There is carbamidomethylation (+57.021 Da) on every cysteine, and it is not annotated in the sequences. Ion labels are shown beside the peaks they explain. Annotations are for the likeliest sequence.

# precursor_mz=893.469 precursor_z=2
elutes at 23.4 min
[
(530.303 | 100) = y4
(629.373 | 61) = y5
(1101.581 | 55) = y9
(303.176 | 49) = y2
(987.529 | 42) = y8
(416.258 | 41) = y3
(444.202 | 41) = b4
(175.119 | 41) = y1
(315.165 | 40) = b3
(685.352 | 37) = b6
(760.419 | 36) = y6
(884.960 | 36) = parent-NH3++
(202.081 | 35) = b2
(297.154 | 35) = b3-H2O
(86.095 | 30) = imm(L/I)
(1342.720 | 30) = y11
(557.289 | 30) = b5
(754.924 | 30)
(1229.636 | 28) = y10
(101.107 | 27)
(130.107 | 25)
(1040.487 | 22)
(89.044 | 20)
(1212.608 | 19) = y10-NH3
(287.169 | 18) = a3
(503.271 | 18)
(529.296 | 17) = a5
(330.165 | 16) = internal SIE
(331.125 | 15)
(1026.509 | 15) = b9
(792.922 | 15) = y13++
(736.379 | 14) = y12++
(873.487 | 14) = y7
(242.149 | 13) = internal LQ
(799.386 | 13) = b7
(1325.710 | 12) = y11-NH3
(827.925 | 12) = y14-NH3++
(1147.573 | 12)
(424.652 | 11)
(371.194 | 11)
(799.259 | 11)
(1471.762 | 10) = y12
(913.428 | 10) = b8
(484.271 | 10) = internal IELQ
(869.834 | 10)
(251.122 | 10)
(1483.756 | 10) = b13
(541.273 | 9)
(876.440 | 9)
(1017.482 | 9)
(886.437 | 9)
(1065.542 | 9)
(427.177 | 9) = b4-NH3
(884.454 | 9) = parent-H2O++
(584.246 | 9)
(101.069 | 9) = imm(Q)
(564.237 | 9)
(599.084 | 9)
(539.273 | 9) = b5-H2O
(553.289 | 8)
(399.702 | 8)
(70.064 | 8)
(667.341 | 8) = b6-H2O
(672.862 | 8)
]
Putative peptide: NSIELQNNLMVNLQR
Estimated probability: 99%
PTMs: none
Monoisotopic mass: 1784.9203 Da
Matched intensity: 76%
Bond coverage: 13 of 14
Measured neutral mass: 1784.923 Da

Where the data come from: The sample was digested using trypsin. Fragmentation = CID.